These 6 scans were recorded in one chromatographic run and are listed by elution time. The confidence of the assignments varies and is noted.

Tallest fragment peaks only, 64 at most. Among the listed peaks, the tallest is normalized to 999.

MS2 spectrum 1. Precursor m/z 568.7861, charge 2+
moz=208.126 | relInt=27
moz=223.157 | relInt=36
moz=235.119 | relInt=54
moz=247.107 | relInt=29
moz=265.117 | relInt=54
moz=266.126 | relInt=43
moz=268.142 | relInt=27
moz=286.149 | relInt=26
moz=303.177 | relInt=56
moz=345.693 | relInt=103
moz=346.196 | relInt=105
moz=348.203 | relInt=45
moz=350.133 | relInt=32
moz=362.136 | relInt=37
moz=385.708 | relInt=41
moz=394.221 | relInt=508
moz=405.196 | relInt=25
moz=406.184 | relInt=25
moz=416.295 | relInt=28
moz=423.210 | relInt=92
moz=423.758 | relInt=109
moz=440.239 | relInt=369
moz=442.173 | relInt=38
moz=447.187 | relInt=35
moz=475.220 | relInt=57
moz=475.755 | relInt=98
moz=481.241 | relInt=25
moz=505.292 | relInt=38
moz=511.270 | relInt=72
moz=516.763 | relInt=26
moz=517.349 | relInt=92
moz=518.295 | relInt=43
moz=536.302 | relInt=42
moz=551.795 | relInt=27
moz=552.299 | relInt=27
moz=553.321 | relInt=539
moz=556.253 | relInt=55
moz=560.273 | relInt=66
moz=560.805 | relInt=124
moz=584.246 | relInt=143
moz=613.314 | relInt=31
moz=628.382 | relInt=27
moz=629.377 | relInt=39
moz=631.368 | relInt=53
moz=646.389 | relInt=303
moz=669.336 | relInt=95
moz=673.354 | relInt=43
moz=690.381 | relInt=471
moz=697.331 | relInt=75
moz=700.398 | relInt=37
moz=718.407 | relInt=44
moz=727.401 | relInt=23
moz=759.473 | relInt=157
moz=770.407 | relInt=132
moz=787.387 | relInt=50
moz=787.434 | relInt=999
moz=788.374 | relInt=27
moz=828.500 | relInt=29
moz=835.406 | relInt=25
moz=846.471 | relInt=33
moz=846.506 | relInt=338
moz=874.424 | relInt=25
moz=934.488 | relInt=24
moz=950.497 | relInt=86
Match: DAYPHIHQR
Match confidence: confident
Not ruled out: -
PTMs: none
Identified fragments: 303.177 [y2+]; 440.239 [y3+]; 553.321 [y4+]; 690.381 [y5+]; 345.693 [y5++]; 787.434 [y6+]; 394.221 [y6++]; 950.497 [y7+]; 475.755 [y7++]; 511.270 [y8++]; 350.133 [b3+]; 447.187 [b4+]; 584.246 [b5+]; 697.331 [b6+]; 286.149 [y2-NH3+]; 423.210 [y3-NH3+]; 673.354 [y5-NH3+]; 770.407 [y6-NH3+]; 385.708 [y6-NH3++]; 556.253 [a5+]; 669.336 [a6+]; 560.273 [precursor-NH3++]; 235.119 [internal PH]; 266.126 [internal HQ]; 348.203 [internal PHI]

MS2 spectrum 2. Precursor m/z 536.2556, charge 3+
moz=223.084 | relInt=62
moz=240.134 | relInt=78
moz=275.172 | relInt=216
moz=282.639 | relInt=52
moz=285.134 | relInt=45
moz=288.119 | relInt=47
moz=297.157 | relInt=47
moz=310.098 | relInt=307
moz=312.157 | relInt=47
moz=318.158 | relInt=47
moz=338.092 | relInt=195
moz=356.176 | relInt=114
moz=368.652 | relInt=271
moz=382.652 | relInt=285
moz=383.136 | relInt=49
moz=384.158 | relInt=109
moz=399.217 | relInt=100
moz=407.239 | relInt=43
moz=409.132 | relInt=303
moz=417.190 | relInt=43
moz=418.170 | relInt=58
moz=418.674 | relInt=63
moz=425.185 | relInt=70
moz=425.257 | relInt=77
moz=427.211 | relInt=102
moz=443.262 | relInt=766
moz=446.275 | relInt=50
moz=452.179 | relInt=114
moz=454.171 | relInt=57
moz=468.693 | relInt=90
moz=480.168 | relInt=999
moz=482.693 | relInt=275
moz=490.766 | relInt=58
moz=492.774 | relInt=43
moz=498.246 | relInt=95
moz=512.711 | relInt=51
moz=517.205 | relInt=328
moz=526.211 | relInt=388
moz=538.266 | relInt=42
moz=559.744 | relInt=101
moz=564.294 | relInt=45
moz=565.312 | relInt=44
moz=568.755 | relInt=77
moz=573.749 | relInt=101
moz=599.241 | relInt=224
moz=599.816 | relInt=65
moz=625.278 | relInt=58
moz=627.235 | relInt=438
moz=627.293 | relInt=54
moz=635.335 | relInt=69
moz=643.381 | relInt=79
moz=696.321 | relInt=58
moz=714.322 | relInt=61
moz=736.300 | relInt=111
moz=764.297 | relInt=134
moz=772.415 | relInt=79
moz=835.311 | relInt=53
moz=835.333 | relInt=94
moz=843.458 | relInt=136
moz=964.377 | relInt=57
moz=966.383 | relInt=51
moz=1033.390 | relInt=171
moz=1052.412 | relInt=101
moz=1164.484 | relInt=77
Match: C(+39.99)GHAAFHAESIPAAGK
Match confidence: likely
Not ruled out: -
Identified fragments: 275.172 [y3+]; 443.262 [y5+]; 643.381 [y7+]; 772.415 [y8+]; 843.458 [y9+]; 490.766 [y10++]; 564.294 [y11++]; 599.816 [y12++]; 635.335 [y13++]; 338.092 [b3+]; 409.132 [b4+]; 480.168 [b5+]; 627.235 [b6+]; 764.297 [b7+]; 382.652 [b7++]; 835.333 [b8+]; 418.170 [b8++]; 964.377 [b9+]; 482.693 [b9++]; 526.211 [b10++]; 1164.484 [b11+]; 1033.390 [b10-H2O+]; 517.205 [b10-H2O++]; 573.749 [b11-H2O++]; 310.098 [a3+]; 599.241 [a6+]; 736.300 [a7+]; 240.134 [internal PAA]; 285.134 [internal FH]; 288.119 [internal AES]; 297.157 [internal PAAG]; 427.211 [internal HAAF]

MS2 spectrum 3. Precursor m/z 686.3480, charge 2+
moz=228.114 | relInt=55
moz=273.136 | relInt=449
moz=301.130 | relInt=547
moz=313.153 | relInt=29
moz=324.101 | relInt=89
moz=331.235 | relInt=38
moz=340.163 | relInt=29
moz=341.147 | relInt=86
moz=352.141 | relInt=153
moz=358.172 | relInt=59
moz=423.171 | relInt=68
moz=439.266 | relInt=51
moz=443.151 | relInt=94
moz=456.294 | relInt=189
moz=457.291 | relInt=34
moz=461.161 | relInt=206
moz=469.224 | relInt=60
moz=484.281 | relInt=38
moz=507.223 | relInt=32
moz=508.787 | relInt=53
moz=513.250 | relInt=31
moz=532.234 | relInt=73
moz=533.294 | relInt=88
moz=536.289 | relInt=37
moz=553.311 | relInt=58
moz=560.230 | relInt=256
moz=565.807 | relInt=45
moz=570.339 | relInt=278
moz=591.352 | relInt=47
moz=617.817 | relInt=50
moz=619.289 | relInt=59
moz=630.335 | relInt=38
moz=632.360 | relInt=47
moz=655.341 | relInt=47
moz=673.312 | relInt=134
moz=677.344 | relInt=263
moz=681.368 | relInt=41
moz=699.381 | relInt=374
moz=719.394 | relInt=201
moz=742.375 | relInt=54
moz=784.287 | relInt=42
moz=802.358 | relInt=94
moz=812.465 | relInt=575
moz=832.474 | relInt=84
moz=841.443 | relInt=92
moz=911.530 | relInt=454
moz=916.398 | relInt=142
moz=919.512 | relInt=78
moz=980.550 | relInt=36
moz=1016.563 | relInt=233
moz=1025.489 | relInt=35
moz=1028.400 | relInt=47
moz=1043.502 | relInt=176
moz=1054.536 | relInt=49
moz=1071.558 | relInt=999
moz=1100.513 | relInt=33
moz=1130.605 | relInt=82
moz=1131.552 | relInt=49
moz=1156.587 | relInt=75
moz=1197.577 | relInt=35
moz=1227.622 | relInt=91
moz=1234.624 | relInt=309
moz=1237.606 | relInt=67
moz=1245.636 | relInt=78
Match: none found

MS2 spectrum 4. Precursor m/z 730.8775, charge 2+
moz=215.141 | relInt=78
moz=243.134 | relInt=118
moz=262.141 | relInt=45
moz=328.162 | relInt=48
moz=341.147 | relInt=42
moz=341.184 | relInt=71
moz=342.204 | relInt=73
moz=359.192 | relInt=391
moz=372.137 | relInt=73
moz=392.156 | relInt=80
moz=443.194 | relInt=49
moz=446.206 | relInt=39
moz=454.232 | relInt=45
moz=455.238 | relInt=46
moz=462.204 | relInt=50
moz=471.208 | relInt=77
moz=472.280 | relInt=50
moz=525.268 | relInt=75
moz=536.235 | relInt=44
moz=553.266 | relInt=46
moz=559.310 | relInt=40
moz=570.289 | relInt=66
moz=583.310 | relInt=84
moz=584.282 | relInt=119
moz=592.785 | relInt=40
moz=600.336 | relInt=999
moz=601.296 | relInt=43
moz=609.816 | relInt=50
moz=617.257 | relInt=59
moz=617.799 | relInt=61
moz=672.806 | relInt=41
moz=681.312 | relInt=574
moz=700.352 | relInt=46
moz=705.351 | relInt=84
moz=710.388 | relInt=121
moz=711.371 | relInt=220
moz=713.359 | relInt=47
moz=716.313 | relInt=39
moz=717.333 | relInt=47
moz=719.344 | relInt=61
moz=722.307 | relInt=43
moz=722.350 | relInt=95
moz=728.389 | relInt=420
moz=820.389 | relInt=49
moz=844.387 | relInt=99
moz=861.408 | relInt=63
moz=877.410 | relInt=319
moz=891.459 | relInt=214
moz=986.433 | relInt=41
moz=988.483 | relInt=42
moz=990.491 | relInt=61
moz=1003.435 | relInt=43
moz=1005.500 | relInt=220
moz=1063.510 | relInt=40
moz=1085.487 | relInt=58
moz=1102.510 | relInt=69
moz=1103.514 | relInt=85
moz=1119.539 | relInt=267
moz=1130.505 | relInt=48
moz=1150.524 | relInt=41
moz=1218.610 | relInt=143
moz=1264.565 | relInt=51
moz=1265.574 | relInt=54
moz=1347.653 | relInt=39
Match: unknown

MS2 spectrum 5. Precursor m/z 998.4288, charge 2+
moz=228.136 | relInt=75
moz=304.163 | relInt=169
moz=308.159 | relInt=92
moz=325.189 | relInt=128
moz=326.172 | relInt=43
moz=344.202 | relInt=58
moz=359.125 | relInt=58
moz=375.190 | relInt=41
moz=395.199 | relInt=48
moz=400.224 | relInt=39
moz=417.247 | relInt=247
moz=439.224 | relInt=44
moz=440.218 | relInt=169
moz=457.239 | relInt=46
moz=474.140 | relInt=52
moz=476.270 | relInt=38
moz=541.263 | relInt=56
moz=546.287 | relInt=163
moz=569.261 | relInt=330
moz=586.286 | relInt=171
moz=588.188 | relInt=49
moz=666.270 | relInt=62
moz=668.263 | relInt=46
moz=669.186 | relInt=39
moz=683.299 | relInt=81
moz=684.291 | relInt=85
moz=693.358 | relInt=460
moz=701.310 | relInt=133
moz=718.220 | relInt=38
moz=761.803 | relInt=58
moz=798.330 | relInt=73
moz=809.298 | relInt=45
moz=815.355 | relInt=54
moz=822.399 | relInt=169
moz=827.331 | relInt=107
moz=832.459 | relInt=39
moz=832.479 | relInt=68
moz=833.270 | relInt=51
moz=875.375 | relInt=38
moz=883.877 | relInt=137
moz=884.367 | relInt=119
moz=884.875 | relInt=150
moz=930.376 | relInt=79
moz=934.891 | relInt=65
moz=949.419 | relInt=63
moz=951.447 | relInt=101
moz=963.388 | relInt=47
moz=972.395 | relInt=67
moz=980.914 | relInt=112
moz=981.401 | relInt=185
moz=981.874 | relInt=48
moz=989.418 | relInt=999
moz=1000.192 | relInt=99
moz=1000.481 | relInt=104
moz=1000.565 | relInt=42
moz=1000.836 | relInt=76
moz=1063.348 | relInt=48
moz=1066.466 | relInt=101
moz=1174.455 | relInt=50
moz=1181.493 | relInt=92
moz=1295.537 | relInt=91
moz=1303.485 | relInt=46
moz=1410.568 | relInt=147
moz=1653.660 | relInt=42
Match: unidentified

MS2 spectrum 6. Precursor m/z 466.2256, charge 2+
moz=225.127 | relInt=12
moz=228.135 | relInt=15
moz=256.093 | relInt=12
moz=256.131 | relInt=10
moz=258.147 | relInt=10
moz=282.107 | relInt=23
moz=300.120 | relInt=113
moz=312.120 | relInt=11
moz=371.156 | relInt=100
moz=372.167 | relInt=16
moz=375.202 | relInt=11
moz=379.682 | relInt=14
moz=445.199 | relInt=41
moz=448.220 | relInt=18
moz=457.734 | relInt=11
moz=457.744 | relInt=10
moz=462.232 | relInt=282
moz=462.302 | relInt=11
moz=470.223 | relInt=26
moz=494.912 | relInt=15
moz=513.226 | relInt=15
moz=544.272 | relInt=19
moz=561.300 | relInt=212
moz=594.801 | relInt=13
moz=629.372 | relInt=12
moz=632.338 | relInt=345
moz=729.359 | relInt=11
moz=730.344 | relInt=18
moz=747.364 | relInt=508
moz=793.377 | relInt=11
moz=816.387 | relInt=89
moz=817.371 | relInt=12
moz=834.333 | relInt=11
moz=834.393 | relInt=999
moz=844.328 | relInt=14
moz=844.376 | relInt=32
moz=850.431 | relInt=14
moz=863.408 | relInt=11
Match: PSDAVSAER
Match confidence: confident
Not ruled out: -
PTMs: none
Identified fragments: 375.202 [y3+]; 462.232 [y4+]; 561.300 [y5+]; 632.338 [y6+]; 747.364 [y7+]; 834.393 [y8+]; 300.120 [b3+]; 371.156 [b4+]; 470.223 [b5+]; 544.272 [y5-NH3+]; 729.359 [y7-H2O+]; 730.344 [y7-NH3+]; 816.387 [y8-H2O+]; 817.371 [y8-NH3+]; 282.107 [b3-H2O+]; 258.147 [internal AVS]

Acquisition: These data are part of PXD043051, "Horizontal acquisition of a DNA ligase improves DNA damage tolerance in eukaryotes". The sample under study is from Adineta vaga. Recorded for this sample: material: whole animal soluble protein extract. The digesting enzyme was trypsin. Spectrometer: timsTOF Pro.